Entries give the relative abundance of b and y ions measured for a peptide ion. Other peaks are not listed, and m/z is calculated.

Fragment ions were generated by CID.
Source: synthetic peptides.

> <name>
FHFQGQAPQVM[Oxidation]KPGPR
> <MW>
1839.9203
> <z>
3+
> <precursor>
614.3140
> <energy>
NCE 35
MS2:
175.119,1 (y1)
272.172,1 (y2)
277.674,1 (y5²⁺)
285.135,20 (b2)
309.145,1 (b5²⁺)
329.193,1 (y3)
351.192,1 (y6²⁺)
373.174,1 (b6²⁺)
400.726,1 (y7²⁺)
408.693,1 (b7²⁺)
426.246,5 (y4)
432.203,9 (b3)
457.219,1 (b8²⁺)
513.282,8 (y9²⁺)
521.249,1 (b9²⁺)
548.800,4 (y10²⁺)
554.341,2 (y5)
560.262,3 (b4)
570.783,3 (b10²⁺)
617.283,1 (b5)
641.340,14 (y12²⁺)
644.301,1 (b11²⁺)
701.376,2 (y6)
705.370,9 (y13²⁺)
708.348,1 (b12²⁺)
745.342,2 (b6)
778.904,100 (y14²⁺)
785.385,1 (b14²⁺)
800.445,2 (y7)
816.379,6 (b7)
833.912,1 (b15²⁺)
847.433,1 (y15²⁺)
913.432,1 (b8)
928.503,1 (y8)
1025.556,4 (y9)
1041.490,1 (b9)
1096.593,1 (y10)
1140.558,1 (b10)
1224.652,1 (y11)
1281.673,1 (y12)
1287.594,1 (b11)
1415.689,1 (b12)

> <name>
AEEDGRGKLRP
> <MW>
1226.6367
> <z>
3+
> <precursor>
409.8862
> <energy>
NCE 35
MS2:
116.071,1 (y1)
136.589,1 (y2²⁺)
193.132,1 (y3²⁺)
201.087,15 (b2)
257.179,1 (y4²⁺)
272.172,1 (y2)
285.690,1 (y5²⁺)
329.643,3 (b6²⁺)
330.130,3 (b3)
358.154,1 (b7²⁺)
363.740,1 (y6²⁺)
385.256,2 (y3)
392.251,23 (y7²⁺)
422.201,1 (b8²⁺)
445.157,1 (b4)
449.764,17 (y8²⁺)
478.743,1 (b9²⁺)
514.286,100 (y9²⁺)
556.794,1 (b10²⁺)
578.807,17 (y10²⁺)
658.279,1 (b6)
715.301,1 (b7)

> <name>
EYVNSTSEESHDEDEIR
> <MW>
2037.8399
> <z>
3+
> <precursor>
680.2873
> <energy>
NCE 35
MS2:
266.640,1 (y4²⁺)
288.203,2 (y2)
293.113,3 (b2)
388.675,1 (y6²⁺)
392.182,1 (b3)
417.246,1 (y3)
457.204,2 (y7²⁺)
500.720,6 (y8²⁺)
506.225,1 (b4)
532.273,2 (y4)
565.241,8 (y9²⁺)
593.257,1 (b5)
629.763,5 (y10²⁺)
661.315,1 (y5)
673.279,21 (y11²⁺)
694.304,1 (b6)
723.803,24 (y12²⁺)
754.295,1 (b13²⁺)
767.319,58 (y13²⁺)
776.342,1 (y6)
781.336,1 (b7)
824.340,100 (y14²⁺)
873.874,27 (y15²⁺)
876.329,1 (b15²⁺)
910.379,1 (b8)
913.401,1 (y7)
932.871,1 (b16²⁺)
955.406,1 (y16²⁺)
1000.433,1 (y8)
1039.422,1 (b9)
1129.476,1 (y9)
1258.518,1 (y10)

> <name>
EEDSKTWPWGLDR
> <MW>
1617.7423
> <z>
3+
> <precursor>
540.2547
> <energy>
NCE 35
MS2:
175.119,1 (y1)
202.119,1 (y3²⁺)
230.629,1 (y4²⁺)
259.092,1 (b2)
290.146,1 (y2)
295.127,1 (b5²⁺)
323.669,1 (y5²⁺)
372.195,100 (y6²⁺)
374.119,1 (b3)
403.230,5 (y3)
438.690,15 (b7²⁺)
460.251,36 (y4)
461.151,10 (b4)
465.235,8 (y7²⁺)
487.217,1 (b8²⁺)
515.759,2 (y8²⁺)
579.806,5 (y9²⁺)
580.256,5 (b9²⁺)
608.767,1 (b10²⁺)
623.322,4 (y10²⁺)
646.331,15 (y5)
665.309,1 (b11²⁺)
680.836,12 (y11²⁺)
690.294,1 (b6)
722.823,4 (b12²⁺)
743.383,18 (y6)
745.357,3 (y12²⁺)
876.373,2 (b7)
929.463,1 (y7)
973.426,1 (b8)
1030.510,1 (y8)

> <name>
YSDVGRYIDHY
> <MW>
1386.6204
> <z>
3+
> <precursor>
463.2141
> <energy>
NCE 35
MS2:
160.074,1 (y2²⁺)
182.081,4 (y1)
251.103,9 (b2)
274.129,1 (y4²⁺)
319.140,2 (y2)
339.664,1 (b6²⁺)
355.661,1 (y5²⁺)
366.130,3 (b3)
421.196,1 (b7²⁺)
434.167,2 (y3)
462.222,1 (y7²⁺)
465.198,1 (b4)
477.738,1 (b8²⁺)
511.756,20 (y8²⁺)
522.219,2 (b5)
535.251,1 (b9²⁺)
547.251,1 (y4)
569.270,100 (y9²⁺)
603.781,12 (b10²⁺)
612.786,86 (y10²⁺)
678.321,1 (b6)
710.314,4 (y5)
841.384,1 (b7)
866.416,1 (y6)
923.437,1 (y7)
954.468,1 (b8)
1022.505,1 (y8)
1069.495,1 (b9)